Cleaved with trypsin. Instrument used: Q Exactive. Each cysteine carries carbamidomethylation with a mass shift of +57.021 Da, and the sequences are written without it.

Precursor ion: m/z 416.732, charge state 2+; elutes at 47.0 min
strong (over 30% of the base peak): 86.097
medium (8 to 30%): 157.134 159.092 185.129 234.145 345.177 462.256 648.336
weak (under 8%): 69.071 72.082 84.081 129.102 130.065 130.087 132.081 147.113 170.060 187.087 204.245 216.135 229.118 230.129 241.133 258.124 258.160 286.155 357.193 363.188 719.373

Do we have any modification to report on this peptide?
None.

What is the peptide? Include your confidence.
{"IAWVESK": "confident"}

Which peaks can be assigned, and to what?
ion	m/z
immonium V	72.082
immonium K-NH3	84.081
immonium L/I	86.097
y1-H2O	129.102
y1-NH3	130.087
y1	147.113
a2	157.134
immonium W	159.092
b2	185.129
y2-H2O	216.135
int(VE)	229.118
int(AW-CO)	230.129
y2	234.145
int(AW)	258.124
int(WV-CO)	258.160
int(WV)	286.155
y3-H2O	345.177
int(AWV)	357.193
y3	363.188
y4	462.256
y5	648.336
y6	719.373